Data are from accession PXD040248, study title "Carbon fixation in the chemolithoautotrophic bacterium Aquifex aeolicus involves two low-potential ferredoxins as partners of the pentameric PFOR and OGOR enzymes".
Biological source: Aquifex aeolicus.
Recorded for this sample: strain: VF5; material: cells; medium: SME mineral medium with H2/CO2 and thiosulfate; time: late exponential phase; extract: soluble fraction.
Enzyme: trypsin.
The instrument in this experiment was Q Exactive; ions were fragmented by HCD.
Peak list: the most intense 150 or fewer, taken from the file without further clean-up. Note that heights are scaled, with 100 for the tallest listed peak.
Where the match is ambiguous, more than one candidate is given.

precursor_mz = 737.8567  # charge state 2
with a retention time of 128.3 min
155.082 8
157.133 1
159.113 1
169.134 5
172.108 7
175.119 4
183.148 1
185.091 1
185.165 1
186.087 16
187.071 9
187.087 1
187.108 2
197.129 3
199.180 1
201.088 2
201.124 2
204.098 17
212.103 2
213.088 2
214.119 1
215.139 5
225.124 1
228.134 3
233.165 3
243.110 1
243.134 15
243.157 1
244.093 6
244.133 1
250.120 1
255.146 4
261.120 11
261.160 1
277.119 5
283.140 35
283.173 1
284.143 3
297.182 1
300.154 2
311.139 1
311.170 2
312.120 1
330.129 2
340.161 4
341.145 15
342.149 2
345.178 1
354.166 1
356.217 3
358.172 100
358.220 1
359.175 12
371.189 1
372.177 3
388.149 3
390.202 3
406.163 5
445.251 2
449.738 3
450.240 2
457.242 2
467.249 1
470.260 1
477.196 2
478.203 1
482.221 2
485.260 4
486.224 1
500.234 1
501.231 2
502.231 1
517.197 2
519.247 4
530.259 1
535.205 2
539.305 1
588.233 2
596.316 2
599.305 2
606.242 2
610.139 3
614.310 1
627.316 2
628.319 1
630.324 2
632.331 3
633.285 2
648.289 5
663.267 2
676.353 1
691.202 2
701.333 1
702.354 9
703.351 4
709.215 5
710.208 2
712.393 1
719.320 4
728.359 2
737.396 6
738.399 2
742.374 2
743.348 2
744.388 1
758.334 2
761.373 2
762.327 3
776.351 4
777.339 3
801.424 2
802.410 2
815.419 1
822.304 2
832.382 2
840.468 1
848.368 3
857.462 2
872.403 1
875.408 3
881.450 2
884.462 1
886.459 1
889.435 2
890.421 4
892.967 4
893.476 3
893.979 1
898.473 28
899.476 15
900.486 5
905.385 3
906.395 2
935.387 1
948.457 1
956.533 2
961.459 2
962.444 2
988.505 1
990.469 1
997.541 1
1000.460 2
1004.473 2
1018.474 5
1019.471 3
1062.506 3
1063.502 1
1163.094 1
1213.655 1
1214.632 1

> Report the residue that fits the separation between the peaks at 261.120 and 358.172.
It works out to 97.052, which fits proline (P) (residue mass 97.053).

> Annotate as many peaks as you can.
- int PG, 155.082
- int VP-CO, 169.134
- y2-H2O, 186.087
- y2-NH3, 187.071
- int VP, 197.129
- int EA, 201.088
- y2, 204.098
- a2, 215.139
- b2-H2O, 225.124
- int AGV, 228.134
- y3-H2O, 243.110
- b2, 243.134
- y3-NH3, 244.093
- y3, 261.120
- int EF, 277.119
- int PGQ, 283.140
- int PGQ M+1, 284.143
- int GVPG, 311.170
- int EEA-H2O, 312.120
- int EEA, 330.129
- y4-H2O, 340.161
- y4-NH3, 341.145
- y4-NH3 M+1, 342.149
- int EIE-H2O, 354.166
- b3, 356.217
- y4, 358.172
- y4 M+1, 359.175
- int EIE, 372.177
- int EFE-H2O, 388.149
- int IEF, 390.202
- int EFE, 406.163
- y5, 457.242
- b4-H2O, 467.249
- int FEEA, 477.196
- b4, 485.260
- int EIEF, 519.247
- int EFEE, 535.205
- b5-H2O, 614.310
- b5, 632.331
- b6, 761.373
- b7-H2O, 872.403
- b7, 890.421
- b8, 961.459
- b9-H2O, 1000.460
- b9, 1018.474
- b9 M+1, 1019.471

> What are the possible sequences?
LEIEFEEAGVPGQG
Est. probability: 99%

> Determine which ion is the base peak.
You are looking at y4 at m/z 358.172, which corresponds to the last 4 residues (PGQG), charge 1+.

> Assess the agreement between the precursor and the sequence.
Using the theoretical m/z of 737.8566, one obtains an error of +0.1 ppm.

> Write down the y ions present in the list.
y2, y3, y4 and y5.